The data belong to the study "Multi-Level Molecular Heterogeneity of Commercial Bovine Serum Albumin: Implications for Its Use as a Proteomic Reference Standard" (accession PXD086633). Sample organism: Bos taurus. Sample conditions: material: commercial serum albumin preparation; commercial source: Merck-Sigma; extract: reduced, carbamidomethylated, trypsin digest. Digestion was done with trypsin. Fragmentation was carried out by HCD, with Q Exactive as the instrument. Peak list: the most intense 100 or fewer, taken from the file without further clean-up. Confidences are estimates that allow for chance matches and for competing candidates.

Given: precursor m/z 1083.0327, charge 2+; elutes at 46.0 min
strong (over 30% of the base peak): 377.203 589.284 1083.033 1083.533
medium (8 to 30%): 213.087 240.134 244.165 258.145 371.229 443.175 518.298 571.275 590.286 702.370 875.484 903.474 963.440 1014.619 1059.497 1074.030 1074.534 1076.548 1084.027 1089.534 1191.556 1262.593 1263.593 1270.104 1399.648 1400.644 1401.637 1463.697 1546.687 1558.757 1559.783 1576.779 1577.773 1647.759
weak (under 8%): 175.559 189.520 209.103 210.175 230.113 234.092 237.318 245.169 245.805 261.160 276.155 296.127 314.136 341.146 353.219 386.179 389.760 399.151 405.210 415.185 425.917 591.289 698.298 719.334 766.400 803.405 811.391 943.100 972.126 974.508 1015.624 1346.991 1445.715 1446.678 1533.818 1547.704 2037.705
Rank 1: EKLFTFHADIC[Carbamidomethyl]TLPDTEK - 0.99
Modifications: carbamidomethylation on C11
Calculated mass: 2164.0511 Da
Precursor mass error: -0.1 ppm
Intensity explained: 75%
Bond coverage: 13 of 17
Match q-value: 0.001
Protein: Albumin (ALB, P02769)
Organism: Bos taurus
Measured neutral mass: 2164.051 Da
Specificity: one end was not made by the enzyme
Order not shown by the fragments: E1-K2, T5-F6, P14-D15, E17-K18
Fragment ions: 209.10: HA internal, 213.09: PD internal, 240.13: b2-H2O, 258.15: b2, 261.16: LF internal, 276.16: y2, 314.14: PDT internal, 353.22: b3-H2O, 371.23: b3, 377.20: y3, 386.18: TFH internal, 443.18: PDTE internal, 518.30: b4, 571.28: y5-H2O, 589.28: y5, 590.29: y5 isotope, 591.29: y5 2nd isotope, 702.37: y6, 803.41: y7, 903.47: b7, 963.44: y8, 974.51: b8, 1059.50: y9-NH3, 1074.03: precursor-H2O^2, 1074.53: precursor-H2O^2 isotope, 1083.03: precursor^2, 1083.53: precursor^2 isotope, 1084.03: precursor^2 2nd isotope, 1089.53: b9, 1191.56: y10, 1262.59: y11, 1263.59: y11 isotope, 1399.65: y12, 1400.64: y12 isotope, 1401.64: y12 2nd isotope, 1446.68: b12-NH3, 1463.70: b12, 1558.76: b13-H2O, 1576.78: b13, 1577.77: b13 isotope, 1647.76: y14